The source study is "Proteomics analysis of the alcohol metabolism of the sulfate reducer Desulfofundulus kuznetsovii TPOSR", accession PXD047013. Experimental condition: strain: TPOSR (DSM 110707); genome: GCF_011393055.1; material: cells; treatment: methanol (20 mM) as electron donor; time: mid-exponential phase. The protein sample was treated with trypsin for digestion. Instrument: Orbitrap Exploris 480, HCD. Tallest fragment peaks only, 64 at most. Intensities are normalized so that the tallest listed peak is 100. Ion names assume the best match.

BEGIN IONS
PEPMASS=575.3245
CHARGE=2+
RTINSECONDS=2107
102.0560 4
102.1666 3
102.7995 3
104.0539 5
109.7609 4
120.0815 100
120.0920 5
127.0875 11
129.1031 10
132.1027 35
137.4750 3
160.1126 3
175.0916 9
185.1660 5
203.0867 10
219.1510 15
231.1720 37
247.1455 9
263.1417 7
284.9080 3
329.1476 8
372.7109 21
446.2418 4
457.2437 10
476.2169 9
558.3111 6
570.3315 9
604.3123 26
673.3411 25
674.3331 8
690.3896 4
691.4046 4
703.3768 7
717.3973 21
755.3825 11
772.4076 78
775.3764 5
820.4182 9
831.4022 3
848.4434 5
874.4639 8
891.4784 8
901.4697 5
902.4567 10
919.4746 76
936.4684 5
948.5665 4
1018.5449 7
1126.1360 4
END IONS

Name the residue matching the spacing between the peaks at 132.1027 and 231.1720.
Observed difference: 99.0693. Matching residue: valine (V). Residue mass: 99.0684.

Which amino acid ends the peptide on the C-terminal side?
Leucine or isoleucine, written L/I.

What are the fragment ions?
132.1027 y(1), 231.1720 y(2), 203.0867 b(2), 558.3111 b(5), 673.3411 b(6), 772.4076 b(7), 919.4746 b(8), 1018.5449 b(9), 755.3825 b(7)-17, 901.4697 b(8)-18, 902.4567 b(8)-17, 175.0916 a(2), 891.4784 a(8), 219.1510 VF-28 internal, 247.1455 VF internal, 329.1476 NDV internal, 457.2437 KNDV internal, 476.2169 NDVF internal, 104.0539 immonium M, 120.0815 immonium F

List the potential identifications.
AMLKNDVFVI - 0.99